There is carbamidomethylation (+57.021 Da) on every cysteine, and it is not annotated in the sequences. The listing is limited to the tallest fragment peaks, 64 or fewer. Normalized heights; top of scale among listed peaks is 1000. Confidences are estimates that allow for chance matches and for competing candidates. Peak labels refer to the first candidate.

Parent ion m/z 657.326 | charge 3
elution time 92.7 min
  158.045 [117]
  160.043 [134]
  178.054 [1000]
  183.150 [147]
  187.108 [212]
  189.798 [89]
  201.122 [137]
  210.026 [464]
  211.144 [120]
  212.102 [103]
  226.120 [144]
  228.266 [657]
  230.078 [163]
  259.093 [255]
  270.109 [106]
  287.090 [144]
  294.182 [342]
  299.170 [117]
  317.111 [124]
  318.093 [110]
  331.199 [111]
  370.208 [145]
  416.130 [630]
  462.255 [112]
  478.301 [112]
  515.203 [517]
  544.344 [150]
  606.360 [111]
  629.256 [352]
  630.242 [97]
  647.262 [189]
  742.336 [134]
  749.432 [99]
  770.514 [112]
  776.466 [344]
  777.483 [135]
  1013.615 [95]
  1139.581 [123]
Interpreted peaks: {"629.256": "b6-H2O", "776.466": "y7", "294.182": "y2", "647.262": "b6", "370.208": "GLQA internal", "742.336": "b7-H2O", "317.111": "SDN internal", "1139.581": "y10", "299.170": "NIA internal", "478.301": "y4", "462.255": "y8^2", "606.360": "y5", "212.102": "b2-H2O", "630.242": "b6-NH3"}
Plausible peptides:
#1 QTTSDNIADTM[Oxidation]GLQAIFK (fairly confident, 90%)
Chemical formula: C83H136N22O31S; Calculated mass: 1968.9463 Da; Bond coverage: 7 of 17; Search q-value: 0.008; Neutral mass: 1968.956 Da; Residues whose order the peaks leave open: Q1-N6, I7-A8, D9-T10, G12-L13, A15-I16, F17-K18

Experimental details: Biological source: Temnothorax nylanderi. The proteins had been digested by trypsin. MS/MS on Q Exactive HF, fragmentation by HCD.